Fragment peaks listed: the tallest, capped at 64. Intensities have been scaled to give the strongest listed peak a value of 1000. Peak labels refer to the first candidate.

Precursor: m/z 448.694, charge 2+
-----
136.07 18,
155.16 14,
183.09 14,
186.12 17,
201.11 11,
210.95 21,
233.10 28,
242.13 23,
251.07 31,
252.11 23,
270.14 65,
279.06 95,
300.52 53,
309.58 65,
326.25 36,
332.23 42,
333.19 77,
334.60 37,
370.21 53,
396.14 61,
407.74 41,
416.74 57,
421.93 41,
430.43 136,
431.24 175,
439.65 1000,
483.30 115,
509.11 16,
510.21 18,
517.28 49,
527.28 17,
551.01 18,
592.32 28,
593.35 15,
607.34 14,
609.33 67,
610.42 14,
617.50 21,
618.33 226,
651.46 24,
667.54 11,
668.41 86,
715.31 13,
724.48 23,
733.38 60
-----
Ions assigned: 242.13 [y2], 251.07 [a2], 279.06 [b2], 370.21 [y3], 439.65 [precursor-H2O^2+], 517.28 [y4], 618.33 [y5], 733.38 [y6]
Suggested sequence: YDTM(ox)QGR(+10) 99%
Modified residues: oxidation on M4 and a heavy SILAC label on R7 | Elemental formula: C29[13C]6H55N7[15N]4O14S | Share of listed intensity explained: 50% | Bonds covered: 5 of 6 | Neutral mass: 895.373 Da | Residues the ladder does not order: G6-R7

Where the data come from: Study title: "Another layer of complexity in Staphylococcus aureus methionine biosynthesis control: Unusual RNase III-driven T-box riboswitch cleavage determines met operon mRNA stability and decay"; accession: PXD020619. organism=Staphylococcus aureus subsp. aureus str. Newman. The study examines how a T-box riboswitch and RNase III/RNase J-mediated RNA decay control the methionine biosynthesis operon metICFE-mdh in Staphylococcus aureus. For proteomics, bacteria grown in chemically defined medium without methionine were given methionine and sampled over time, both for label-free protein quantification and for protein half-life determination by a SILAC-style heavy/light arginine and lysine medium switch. Sample conditions: strain: Newman; material: cells; medium: chemically defined medium without methionine; treatment: methionine addition after methionine deprivation; dose: 10 mM methionine. The proteins were cleaved with trypsin. The fragment scans are low resolution (about ±0.5 m/z).